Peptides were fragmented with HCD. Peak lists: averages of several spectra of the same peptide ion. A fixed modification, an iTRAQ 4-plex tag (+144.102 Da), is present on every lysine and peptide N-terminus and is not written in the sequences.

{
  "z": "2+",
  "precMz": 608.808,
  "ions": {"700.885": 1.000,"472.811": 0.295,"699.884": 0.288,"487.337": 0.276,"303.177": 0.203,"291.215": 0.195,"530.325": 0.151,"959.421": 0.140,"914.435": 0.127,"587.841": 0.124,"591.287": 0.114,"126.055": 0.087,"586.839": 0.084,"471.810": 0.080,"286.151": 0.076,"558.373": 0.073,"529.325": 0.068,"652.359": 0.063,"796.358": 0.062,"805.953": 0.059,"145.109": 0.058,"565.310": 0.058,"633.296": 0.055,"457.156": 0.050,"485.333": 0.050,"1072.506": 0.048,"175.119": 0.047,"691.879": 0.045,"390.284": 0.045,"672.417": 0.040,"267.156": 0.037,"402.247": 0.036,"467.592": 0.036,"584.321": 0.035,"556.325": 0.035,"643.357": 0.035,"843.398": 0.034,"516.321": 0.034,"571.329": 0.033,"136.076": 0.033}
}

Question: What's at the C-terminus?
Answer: R (arginine).

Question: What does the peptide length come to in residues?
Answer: Number of residues: 8.

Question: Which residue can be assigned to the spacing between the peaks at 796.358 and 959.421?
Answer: Observed difference: 163.063. Matching residue: tyrosine (Y). Residue mass: 163.063.

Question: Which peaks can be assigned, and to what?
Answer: 303.177 [y2] | 959.421 [y7] | 914.435 [b6] | 286.151 [y2-NH3] | 796.358 [y6] | 145.109 [intact tag] | 633.296 [y5] | 175.119 [y1] | 584.321 [b3] | 556.325 [a3] | 136.076 [Imm-Y]

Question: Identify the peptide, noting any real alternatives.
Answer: IYYQSDQR
Match confidence: near certain

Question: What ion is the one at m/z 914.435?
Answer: Ion b6 is the peak at m/z 914.435: the first 6 residues (IYYQSD), charge 1+.

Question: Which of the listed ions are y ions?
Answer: y1, y2, y5, y6 and y7.